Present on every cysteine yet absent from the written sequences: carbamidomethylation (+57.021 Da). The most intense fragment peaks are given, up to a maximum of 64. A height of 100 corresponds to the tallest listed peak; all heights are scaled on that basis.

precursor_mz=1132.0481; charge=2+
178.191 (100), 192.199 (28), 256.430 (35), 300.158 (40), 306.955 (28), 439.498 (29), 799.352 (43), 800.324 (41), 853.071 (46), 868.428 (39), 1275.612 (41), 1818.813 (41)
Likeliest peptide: IEGLDSEMIMRPSETEINAK
How sure: 0.60
Observed mass: 2262.082 Da
Fragment annotation: 1818.813: b(16); 1275.612: b(11); 300.158: b(3); 868.428: y(15) 2+

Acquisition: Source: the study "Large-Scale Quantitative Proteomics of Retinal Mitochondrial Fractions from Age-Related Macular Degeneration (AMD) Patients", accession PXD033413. Sample species: Homo sapiens. RPE pellets freeze/thawed, differential centrifugation to organelle-enriched fraction; surfactant cocktail extraction, precipitation, on-pellet tryptic digestion; nano-LC (65 cm C18, 180 min) Orbitrap Fusion Lumos DDA, HCD, 240k MS1 (IonStar label-free). Sample conditions: material: retinal pigment epithelium, organelle-enriched fraction; clinical group: early AMD (Minnesota Grading System stage 2). Proteolysis was carried out with trypsin. Acquired on Orbitrap Fusion Lumos.